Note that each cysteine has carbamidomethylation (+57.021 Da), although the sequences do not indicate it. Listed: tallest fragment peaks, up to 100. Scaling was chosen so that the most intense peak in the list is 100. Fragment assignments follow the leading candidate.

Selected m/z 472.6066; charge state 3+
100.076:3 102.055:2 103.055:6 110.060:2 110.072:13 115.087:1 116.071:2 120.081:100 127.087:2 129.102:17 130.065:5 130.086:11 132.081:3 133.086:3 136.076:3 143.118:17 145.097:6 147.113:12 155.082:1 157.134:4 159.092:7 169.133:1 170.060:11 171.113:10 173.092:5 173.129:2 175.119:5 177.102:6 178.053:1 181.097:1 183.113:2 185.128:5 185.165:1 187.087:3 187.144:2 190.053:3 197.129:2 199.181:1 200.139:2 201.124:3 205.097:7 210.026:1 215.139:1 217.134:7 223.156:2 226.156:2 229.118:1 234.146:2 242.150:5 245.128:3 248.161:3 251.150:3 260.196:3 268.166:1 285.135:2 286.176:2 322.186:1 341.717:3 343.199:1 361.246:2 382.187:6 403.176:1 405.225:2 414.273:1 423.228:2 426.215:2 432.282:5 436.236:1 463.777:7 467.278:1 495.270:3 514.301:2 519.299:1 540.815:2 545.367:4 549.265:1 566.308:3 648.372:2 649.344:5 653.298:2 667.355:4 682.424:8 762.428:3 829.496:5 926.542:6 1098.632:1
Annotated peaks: 147.113: y1 | 260.196: y2 | 361.246: y3 | 432.282: y4 | 545.367: y5 | 682.424: y6 | 341.717: y6++ | 829.496: y7 | 926.542: y8 | 463.777: y8++ | 514.301: y9++ | 1098.632: y10 | 205.097: b2 | 129.102: y1-H2O | 130.086: y1-NH3 | 414.273: y4-H2O | 540.815: y10-H2O++ | 187.087: b2-H2O | 177.102: a2 | 143.118: int. GI-CO | 145.097: int. AT-CO | 155.082: int. AT-H2O | 157.134: int. IA-CO | 171.113: int. GI | 173.092: int. AT | 185.128: int. IA | 187.144: int. TI-CO | 197.129: int. TI-H2O | 215.139: int. TI | 217.134: int. PF-CO | 223.156: int. HI-CO | 242.150: int. GIA | 245.128: int. PF | 251.150: int. HI | 268.166: int. IAT-H2O | 285.135: int. FH | 286.176: int. IAT | 322.186: int. HIA | 343.199: int. GIAT | 382.187: int. PFH | 495.270: int. PFHI | 566.308: int. PFHIA | 667.355: int. PFHIAT | 110.072: imm. H | 120.081: imm. F
Sequences that fit: {"FGIATPFHIATIK": "99%"}
Molecular formula: C69H106N16O16 | Theoretical neutral mass: 1414.7973 Da | Error: +0.5 ppm | Explained intensity: 75% | Bond coverage: 11 of 12 | Neutral mass: 1414.798 Da | Residues whose order the peaks leave open: F1-G2

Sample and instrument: Derived from Homo sapiens. The sample: material: peripheral blood mononuclear cells; treatment: untreated control; extract: nuclear proteins; method: Q Exactive LC-MS/MS. Precursor fragmentation: HCD.